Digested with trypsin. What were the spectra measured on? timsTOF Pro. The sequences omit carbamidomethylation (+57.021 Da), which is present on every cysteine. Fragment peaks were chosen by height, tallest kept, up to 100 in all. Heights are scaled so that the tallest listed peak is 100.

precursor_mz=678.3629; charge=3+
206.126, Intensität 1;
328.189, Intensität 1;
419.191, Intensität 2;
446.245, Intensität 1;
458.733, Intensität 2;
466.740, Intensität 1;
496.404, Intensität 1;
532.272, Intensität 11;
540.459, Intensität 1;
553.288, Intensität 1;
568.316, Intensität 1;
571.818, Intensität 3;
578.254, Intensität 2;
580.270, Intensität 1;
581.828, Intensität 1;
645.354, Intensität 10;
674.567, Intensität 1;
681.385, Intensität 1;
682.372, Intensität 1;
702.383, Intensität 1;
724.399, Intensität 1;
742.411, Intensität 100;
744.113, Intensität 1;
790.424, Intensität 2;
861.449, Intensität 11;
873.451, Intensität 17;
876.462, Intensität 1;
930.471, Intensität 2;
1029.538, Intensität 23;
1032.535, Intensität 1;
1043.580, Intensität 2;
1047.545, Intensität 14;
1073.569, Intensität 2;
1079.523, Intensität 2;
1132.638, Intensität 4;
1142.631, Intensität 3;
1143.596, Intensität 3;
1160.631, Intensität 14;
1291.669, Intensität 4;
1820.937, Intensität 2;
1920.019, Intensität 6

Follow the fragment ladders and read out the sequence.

Precursor: m/z 678.3629; charge: 3+; neutral mass: 2032.067 Da.

For the y series, read from the C-terminus and start from water plus a proton (19.018):
y? 419.191: +400.173 = a gap, left open
y? 532.272: +113.081 = L/I
y? 645.354: +113.082 = L/I
y? 742.411: +97.057 = P
y? 873.451: +131.040 = M
y? 1073.569: +200.118 = a gap that may be L/I + S, or T + V (this step gives no order)
y? 1820.937: +747.368 = a gap, left open
y? 1920.019: +99.082 = V
Taking the last y ion from MH+ leaves 113.06 = L/I

With a proton (1.007) as the starting point, the b ladder from the N-terminus reads:
b? 328.189: +327.182 = a gap, left open
b? 580.270: +252.081 = a gap that may be D + H (this step gives no order)
b? 790.424: +210.154 = a gap that may be L/I + P (this step gives no order)
b? 861.449: +71.025 = A
b? 1047.545: +186.096 = a gap that may be W, or S + V (this step gives no order)
b? 1160.631: +113.086 = L/I
b? 1291.669: +131.038 = M

The complement of y 1820.937 lies 115.04 from b 328.189: D
The complement of y 1073.569 lies 99.06 from b 861.449: V
The complement of y 1073.569 lies 87.03 from b 1047.545: S

Partial sequence: LVD{252.081}{210.154}AVSLMPLL{400.173}. L = Leu or Ile.

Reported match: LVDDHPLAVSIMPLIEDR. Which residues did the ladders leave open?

- DH: calculated 252.086, observed 252.081
- PL: calculated 210.137, observed 210.154
- EDR: calculated 400.171, observed 400.173
Calculated mass 2032.066 Da; observed 2032.067 Da.

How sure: 99%
Ion assignments:
419.191  y3
532.272  y4
645.354  y5
742.411  y6
873.451  y7
1073.569  y9
1820.937  y16
1920.019  y17
328.189  b3
580.270  b5
790.424  b7
861.449  b8
1047.545  b10
1160.631  b11
1291.669  b12
724.399  y6-H2O
1029.538  b10-H2O
1142.631  b11-H2O
571.818  b11-H2O(2+)
1132.638  a11